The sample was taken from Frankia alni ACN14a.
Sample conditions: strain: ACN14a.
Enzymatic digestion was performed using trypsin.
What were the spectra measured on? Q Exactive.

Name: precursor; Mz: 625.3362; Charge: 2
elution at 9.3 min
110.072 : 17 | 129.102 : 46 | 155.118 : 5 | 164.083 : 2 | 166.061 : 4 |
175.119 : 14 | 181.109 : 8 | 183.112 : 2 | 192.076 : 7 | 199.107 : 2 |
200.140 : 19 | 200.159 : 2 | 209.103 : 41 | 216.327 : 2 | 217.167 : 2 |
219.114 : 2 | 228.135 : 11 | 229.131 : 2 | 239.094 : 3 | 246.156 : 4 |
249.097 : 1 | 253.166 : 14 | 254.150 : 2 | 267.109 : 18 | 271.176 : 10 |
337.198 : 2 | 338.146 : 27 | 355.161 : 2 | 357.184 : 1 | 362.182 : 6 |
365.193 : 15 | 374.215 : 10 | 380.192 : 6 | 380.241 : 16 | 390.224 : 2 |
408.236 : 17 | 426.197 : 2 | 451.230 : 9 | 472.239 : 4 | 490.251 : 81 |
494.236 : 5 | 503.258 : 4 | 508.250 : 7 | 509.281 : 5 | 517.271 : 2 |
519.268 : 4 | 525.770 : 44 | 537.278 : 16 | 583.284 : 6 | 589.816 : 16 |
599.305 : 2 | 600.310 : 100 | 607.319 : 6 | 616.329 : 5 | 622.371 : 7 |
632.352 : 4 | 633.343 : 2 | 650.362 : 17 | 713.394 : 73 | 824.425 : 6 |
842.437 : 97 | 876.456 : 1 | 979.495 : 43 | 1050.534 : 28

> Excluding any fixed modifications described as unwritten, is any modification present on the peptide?
No.

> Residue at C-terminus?
Arginine, written R.

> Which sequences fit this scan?
AKAHELPEQAR
Conf.: very strong

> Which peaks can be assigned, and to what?
immonium H 110.072, y1 175.119, int(AH-CO) 181.109, b2-NH3 183.112, b2 200.140, int(AH) 209.103, y2-NH3 229.131, y2 246.156, int(HE-H2O) 249.097, b3-H2O 253.166, b3-NH3 254.150, int(HE) 267.109, b3 271.176, int(KAH) 337.198, int(AHE) 338.146, int(PEQ) 355.161, y3-NH3 357.184, int(HEL-H2O) 362.182, y3 374.215, int(HEL) 380.192, a4 380.241, b4-H2O 390.224, b4 408.236, int(PEQA) 426.197, int(AHEL) 451.230, y8++ 490.251, y4 503.258, a5 509.281, b5-H2O 519.268, y9++ 525.770, b5 537.278, y5-NH3 583.284, y10++ 589.816, y5 600.310, parent-H2O++ 616.329, a6 622.371, b6-H2O 632.352, b6 650.362, y6 713.394, y7-H2O 824.425, y7 842.437, b8 876.456, y8 979.495, y9 1050.534

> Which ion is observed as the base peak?
That peak, m/z 600.310, is y5: the last 5 residues (PEQAR), charge 1+.

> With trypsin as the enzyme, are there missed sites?
Missed after K2; count 1.

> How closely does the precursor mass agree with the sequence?
By calculation the m/z is 625.3360, which means an error of +0.3 ppm.

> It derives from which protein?
DNA gyrase subunit A (gyrA, Q0RUP1), residues 576 to 586.